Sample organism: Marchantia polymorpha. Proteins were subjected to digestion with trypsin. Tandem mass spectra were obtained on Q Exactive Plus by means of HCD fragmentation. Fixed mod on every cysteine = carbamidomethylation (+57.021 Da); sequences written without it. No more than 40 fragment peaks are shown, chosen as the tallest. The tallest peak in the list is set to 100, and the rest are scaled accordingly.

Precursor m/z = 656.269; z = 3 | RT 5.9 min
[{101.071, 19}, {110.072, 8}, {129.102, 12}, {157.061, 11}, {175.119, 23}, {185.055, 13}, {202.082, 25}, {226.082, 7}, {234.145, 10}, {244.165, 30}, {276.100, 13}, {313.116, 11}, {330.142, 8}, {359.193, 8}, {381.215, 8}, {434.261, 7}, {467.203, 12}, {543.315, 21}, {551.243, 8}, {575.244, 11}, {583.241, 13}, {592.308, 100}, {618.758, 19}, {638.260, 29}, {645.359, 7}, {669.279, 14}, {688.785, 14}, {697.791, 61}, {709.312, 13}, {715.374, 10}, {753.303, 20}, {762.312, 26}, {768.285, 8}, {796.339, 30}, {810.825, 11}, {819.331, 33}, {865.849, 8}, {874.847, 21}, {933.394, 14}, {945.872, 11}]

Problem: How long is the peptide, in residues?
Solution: Length: 19 residues.

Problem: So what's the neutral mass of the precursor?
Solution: (m/z − 1.00728) × 3 = 1965.785 Da.

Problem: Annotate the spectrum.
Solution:
101.071 → Q immonium
110.072 → H immonium
175.119 → y1
185.055 → b2-NH3
202.082 → b2
313.116 → b3-NH3
330.142 → b3
467.203 → y9^2
551.243 → y5
575.244 → y11^2
618.758 → y12^2
669.279 → y13^2
688.785 → y14-H2O^2
697.791 → y14^2
709.312 → y7
753.303 → y15-H2O^2
762.312 → y15^2
796.339 → y8
810.825 → y16-NH3^2
819.331 → y16^2
874.847 → y17-NH3^2
933.394 → y9

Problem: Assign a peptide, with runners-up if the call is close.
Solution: SNQNEGTSSEHSASSSSDR (near certain)

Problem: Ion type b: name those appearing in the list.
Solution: b2 and b3.

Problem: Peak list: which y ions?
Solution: y1, y5, y7, y8, y9, y11, y12, y13, y14, y15 and y16.